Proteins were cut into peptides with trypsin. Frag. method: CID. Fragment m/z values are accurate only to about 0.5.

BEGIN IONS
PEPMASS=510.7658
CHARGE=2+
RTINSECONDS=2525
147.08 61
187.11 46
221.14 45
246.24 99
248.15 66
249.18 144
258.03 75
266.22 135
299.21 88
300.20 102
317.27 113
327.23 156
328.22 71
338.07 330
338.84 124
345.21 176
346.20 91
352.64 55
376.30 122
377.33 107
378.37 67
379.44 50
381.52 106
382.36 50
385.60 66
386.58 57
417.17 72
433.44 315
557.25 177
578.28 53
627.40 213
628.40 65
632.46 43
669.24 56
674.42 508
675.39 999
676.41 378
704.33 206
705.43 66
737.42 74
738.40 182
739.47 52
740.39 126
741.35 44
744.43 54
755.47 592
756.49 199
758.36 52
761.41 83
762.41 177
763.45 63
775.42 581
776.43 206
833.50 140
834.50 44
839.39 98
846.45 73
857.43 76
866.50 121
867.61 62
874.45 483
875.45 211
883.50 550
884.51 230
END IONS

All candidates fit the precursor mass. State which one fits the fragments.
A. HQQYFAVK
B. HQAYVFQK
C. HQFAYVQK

Final answer: A, HQQYFAVK. Counting the matched b and y ions gives 13 for A, 7 for B and 6 for C.

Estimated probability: 99%
Peak annotations:
ion	m/z
y1	147.08
y2	246.24
y3	317.27
y5	627.40
y6	755.47
y7	883.50
b2	266.22
b4	557.25
b5	704.33
b6	775.42
b7	874.45
y3-H2O	299.21
y3-NH3	300.20
y6-H2O	737.42
y6-NH3	738.40
y7-NH3	866.50
b2-H2O	248.15
b2-NH3	249.18
b3-H2O	376.30
b6-NH3	758.36
b7-NH3	857.43
a7	846.45
y5+i	628.40
b5+i	705.43
y6-NH3+i	739.47
y6+i	756.49
b6+i	776.43
y7-NH3+i	867.61
b7+i	875.45
y7+i	884.51